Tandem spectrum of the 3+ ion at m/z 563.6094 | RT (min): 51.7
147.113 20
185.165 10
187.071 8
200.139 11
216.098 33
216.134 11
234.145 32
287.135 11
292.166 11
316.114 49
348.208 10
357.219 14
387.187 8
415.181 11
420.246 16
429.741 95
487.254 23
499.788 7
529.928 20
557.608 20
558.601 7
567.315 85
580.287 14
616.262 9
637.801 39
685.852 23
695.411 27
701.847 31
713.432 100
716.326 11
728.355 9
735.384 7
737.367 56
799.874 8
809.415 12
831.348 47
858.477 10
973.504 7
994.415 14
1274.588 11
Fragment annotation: y7++ at 429.741 | y5+ at 567.315 | y13++ at 737.367 | b8+ at 831.348 | y11++ at 637.801 | b2+ at 216.098 | y2+ at 234.145 | y12++ at 701.847 | y6+ at 695.411 | y8++ at 487.254 | y14+++ at 529.928 | parent-H2O+++ at 557.608 | y1+ at 147.113 | y4+ at 420.246 | b9+ at 994.415 | y10++ at 580.287 | b7+ at 716.326 | b3+ at 287.135 | YK internal at 292.166 | y2-H2O+ at 216.134 | AK internal at 200.139 | y11+ at 1274.588 | y7+ at 858.477 | y6++ at 348.208 | DA internal at 187.071 | y8+ at 973.504
Call: TNAKDADDYKFSVSK
Confidence: high, 99%
Calculated mass: 1687.8053 Da
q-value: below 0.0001
Protein: Cell wall-binding repeat protein (CLOSTASPAR_06705, C0DBP8)
Location: 477-491
Organism: [Clostridium] asparagiforme
Observed mass: 1687.806 Da
Residues whose order the peaks leave open: A6-D7, S12-V13

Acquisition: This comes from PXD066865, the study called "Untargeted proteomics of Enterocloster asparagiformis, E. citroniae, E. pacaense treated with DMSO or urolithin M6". Conditions of this sample: material: cell lysate; treatment: vehicle (DMSO); time: 4 h. Protein cleavage by trypsin. For these measurements the instrument was Orbitrap Fusion.